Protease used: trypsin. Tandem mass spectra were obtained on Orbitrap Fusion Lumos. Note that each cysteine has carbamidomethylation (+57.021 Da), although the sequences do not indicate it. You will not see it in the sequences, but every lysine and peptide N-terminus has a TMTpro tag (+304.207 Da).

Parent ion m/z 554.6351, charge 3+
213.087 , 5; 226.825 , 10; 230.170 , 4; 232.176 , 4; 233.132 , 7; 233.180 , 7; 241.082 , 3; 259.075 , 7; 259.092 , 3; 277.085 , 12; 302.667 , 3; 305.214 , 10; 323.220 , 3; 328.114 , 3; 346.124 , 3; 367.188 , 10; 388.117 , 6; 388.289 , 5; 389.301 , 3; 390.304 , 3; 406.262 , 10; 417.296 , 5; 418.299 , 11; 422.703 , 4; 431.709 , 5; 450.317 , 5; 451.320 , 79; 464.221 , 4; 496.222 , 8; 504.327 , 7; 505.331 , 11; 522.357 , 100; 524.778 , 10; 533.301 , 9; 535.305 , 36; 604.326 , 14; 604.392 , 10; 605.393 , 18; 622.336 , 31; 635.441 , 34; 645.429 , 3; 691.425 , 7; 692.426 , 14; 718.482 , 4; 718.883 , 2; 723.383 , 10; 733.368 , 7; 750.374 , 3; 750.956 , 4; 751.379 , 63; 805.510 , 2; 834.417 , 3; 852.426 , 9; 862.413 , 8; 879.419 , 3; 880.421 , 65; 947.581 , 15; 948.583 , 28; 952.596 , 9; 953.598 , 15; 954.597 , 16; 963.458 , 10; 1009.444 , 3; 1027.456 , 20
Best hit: TESEEM[Oxidation]LAK
P(correct): 0.99
Mods: oxidation on M6 | Theoretical neutral mass: 1660.8839 Da | Error: -0.2 ppm | Matched intensity: 67%
Assignments: 451.320 is y1, 522.357 is y2, 635.441 is y3, 406.262 is b1, 535.305 is b2, 622.336 is b3, 751.379 is b4, 880.421 is b5, 1027.456 is b6, 505.331 is y2-NH3, 718.482 is y4-CH4SO, 604.326 is b3-H2O, 733.368 is b4-H2O, 862.413 is b5-H2O, 963.458 is b6-CH4SO, 1009.444 is b6-H2O, 723.383 is a4, 852.426 is a5, 533.301 is parent-CH4SO³⁺, 241.082 is internal EE-H2O, 259.075 is internal EM[Oxidation]-H2O, 259.092 is internal EE, 277.085 is internal EM[Oxidation], 328.114 is internal ESE-H2O, 346.124 is internal ESE, 305.214 is cleaved tag